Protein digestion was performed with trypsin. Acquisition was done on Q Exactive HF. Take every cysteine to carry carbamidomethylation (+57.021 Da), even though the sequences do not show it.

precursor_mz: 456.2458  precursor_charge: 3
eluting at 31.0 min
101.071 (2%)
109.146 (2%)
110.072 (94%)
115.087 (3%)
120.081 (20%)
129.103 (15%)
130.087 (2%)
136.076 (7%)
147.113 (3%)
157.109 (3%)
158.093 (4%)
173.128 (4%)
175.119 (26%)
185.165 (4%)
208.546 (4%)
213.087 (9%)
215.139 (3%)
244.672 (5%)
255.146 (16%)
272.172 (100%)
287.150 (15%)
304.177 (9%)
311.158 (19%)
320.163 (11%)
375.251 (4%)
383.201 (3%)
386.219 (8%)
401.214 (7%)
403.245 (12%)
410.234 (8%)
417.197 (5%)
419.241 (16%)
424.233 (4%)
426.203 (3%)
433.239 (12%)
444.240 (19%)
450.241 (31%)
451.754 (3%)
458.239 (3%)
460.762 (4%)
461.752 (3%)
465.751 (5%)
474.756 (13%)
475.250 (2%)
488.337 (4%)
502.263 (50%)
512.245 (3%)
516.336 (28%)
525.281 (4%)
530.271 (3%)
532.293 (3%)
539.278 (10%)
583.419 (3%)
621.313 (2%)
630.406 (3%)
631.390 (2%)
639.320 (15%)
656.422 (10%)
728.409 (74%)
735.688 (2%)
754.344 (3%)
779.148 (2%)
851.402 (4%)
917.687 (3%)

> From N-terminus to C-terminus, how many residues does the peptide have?
Peptide length = 11 residues.

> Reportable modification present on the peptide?
No modification to report.

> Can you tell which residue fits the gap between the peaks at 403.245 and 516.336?
The spacing of 113.091 matches leucine or isoleucine (L/I), whose residue mass is 113.084.

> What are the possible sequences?
FRVLPDHTEPR
Certainty: 99%

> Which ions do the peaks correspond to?
175.12 y1, 272.17 y2, 401.21 y3, 502.26 y4, 639.32 y5, 320.16 y5^2, 754.34 y6, 851.40 y7, 426.20 y7^2, 304.18 b2, 403.25 b3, 516.34 b4, 728.41 b6, 433.24 b7^2, 157.11 y1-H2O, 158.09 y1-NH3, 255.15 y2-NH3, 383.20 y3-H2O, 621.31 y5-H2O, 311.16 y5-H2O^2, 417.20 y7-H2O^2, 287.15 b2-NH3, 386.22 b3-NH3, 424.23 b7-H2O^2, 474.76 b8-H2O^2, 475.25 b8-NH3^2, 539.28 b9-H2O^2, 375.25 a3, 488.34 a4, 450.24 precursor-H2O^3, 213.09 internal-PD, 110.07 Imm-H, 120.08 Imm-F

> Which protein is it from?
Cytochrome P450 4F2 (CYP4F2, P78329), residues 489 to 499; the same sequence is also encoded elsewhere (other genes: 1).

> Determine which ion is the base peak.
m/z 272.172 is due to y2, that is, the last 2 residues (PR), charge 1+.